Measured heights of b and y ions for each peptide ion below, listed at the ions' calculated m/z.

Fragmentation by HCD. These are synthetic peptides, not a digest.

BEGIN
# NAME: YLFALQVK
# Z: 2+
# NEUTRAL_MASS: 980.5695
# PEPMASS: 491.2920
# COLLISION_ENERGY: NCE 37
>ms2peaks
705.429 (I=100) <y6>
558.361 (I=68) <y5>
246.181 (I=62) <y2>
487.324 (I=59) <y4>
277.155 (I=53) <b2>
374.240 (I=40) <y3>
147.113 (I=22) <y1>
818.513 (I=13) <y7>
424.223 (I=4) <b3>
495.260 (I=1) <b4>
353.218 (I=1) <y6++>
END

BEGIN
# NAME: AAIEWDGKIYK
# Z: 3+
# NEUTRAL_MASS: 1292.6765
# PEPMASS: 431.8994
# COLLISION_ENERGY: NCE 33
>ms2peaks
723.404 (I=100) <y6>
909.483 (I=85) <y7>
608.377 (I=81) <y5>
310.176 (I=71) <y2>
147.113 (I=59) <y1>
143.081 (I=58) <b2>
423.260 (I=42) <y3>
1038.526 (I=42) <y8>
455.245 (I=20) <y7++>
304.692 (I=20) <y5++>
519.766 (I=16) <y8++>
551.355 (I=10) <y4>
362.205 (I=8) <y6++>
256.166 (I=6) <b3>
576.308 (I=5) <y9++>
385.208 (I=2) <b4>
743.336 (I=2) <b7>
276.181 (I=2) <y4++>
END

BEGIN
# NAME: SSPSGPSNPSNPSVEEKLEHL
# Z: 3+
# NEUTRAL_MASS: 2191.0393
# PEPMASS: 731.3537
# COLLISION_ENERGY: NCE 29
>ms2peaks
739.878 (I=100) <y13++>
590.814 (I=81) <y10++>
1180.621 (I=72) <y10>
269.161 (I=52) <y2>
897.468 (I=49) <y7>
888.942 (I=45) <y16++>
917.453 (I=38) <y17++>
1009.495 (I=32) <y19++>
996.536 (I=31) <y8>
647.836 (I=24) <y11++>
1478.749 (I=23) <y13>
132.102 (I=20) <y1>
768.425 (I=19) <y6>
175.071 (I=18) <b2>
960.969 (I=18) <y18++>
1083.568 (I=15) <y9>
511.287 (I=15) <y4>
398.203 (I=13) <y3>
796.899 (I=11) <y14++>
498.772 (I=11) <y8++>
359.156 (I=8) <b4>
END

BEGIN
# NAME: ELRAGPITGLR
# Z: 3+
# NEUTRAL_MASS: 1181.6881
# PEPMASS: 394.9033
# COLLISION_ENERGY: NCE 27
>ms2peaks
446.272 (I=100) <y4>
345.224 (I=36) <y3>
527.294 (I=28) <b5>
312.677 (I=19) <b6++>
559.356 (I=14) <y5>
223.640 (I=9) <y4++>
175.119 (I=8) <y1>
737.430 (I=8) <b7>
470.788 (I=5) <y9++>
288.203 (I=5) <y2>
624.346 (I=3) <b6>
419.743 (I=2) <b8++>
END

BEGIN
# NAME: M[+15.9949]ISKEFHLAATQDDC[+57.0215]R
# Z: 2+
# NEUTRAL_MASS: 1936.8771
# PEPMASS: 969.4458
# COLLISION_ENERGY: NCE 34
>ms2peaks
335.150 (I=100) <y2>
936.384 (I=65) <y8>
1186.527 (I=53) <y10>
1049.468 (I=37) <y9>
1333.595 (I=34) <y11>
1462.638 (I=26) <y12>
261.127 (I=21) <b2>
794.310 (I=20) <y6>
865.347 (I=20) <y7>
450.177 (I=18) <y3>
175.119 (I=18) <y1>
839.386 (I=12) <y14++>
END

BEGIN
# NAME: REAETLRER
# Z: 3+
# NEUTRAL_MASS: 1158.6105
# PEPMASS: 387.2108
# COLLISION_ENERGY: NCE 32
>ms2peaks
175.119 (I=100) <y1>
486.231 (I=79) <b4>
437.741 (I=66) <y7++>
502.262 (I=62) <y8++>
337.701 (I=56) <y5++>
357.188 (I=51) <b3>
587.278 (I=39) <b5>
286.151 (I=33) <b2>
END